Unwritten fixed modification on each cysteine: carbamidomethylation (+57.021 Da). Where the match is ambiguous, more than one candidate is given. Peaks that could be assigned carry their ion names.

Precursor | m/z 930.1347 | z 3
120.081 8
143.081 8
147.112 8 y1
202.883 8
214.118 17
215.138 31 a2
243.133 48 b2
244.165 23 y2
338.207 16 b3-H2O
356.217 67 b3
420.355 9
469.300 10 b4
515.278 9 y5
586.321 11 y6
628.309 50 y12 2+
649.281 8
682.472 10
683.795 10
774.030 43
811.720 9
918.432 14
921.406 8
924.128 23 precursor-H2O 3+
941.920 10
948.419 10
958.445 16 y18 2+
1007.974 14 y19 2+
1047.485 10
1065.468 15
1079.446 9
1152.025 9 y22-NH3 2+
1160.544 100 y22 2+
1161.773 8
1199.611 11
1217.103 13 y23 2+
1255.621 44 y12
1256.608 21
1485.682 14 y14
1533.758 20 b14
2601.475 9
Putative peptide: EILLPAHVDESVTEPEADKEAPSSPK (strong, 90%)
Mods: none; Formula: C121H194N30O45; Monoisotopic mass: 2787.3814 Da; Precursor mass error: +0.3 ppm; Source protein: Uncharacterized protein (MARPO_0081s0068, A0A2R6WKH0); Organism: Marchantia polymorpha; Observed mass: 2787.382 Da; Order not fixed by the main ion series: E1-I2, P5-H7, D9-V12, T13-E14, P15-E20, P22-S24

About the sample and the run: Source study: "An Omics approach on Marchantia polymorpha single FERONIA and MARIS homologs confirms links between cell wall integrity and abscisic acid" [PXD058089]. The sample analysed here came from Marchantia polymorpha. Experimental condition: run type: fraction series; material: thallus with rhizoids; pooled conditions: Tak-1, Tak-2, Mpfer-1, Mpmri-1; extract: strong cation exchange fractionation; fraction: SCX fraction 5. Protease used: trypsin. Acquisition details: instrument Q Exactive Plus, fragmentation HCD.